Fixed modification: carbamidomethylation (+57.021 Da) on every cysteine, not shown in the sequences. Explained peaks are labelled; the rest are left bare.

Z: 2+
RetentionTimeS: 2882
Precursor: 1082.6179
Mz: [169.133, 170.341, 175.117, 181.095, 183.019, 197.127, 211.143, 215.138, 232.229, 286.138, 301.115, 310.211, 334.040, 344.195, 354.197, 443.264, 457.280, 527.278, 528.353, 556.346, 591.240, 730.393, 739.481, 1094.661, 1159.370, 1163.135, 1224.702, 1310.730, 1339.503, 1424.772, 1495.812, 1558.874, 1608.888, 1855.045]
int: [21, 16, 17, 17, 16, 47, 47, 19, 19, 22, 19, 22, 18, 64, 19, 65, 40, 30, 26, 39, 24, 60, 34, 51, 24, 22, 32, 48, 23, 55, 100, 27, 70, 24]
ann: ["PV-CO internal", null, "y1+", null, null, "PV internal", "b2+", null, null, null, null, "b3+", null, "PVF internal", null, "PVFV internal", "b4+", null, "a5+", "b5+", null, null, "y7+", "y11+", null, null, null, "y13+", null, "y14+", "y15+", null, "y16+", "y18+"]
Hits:
#1 LPVFVIANSEGAINPIGLALR, probability 0.99
Precursor error: -9.4 ppm
Explained intensity: 65%
Bond coverage: 10 of 20
From protein: Transmembrane protein (Fjoh_3949, A5FCV4)
Residues: 156-176
Taxon: Flavobacterium johnsoniae

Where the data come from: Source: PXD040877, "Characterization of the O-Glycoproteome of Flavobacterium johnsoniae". Species of origin: Flavobacterium johnsoniae UW101. Enzymatic digestion was performed using trypsin. Note that the instrument was Orbitrap Fusion Lumos.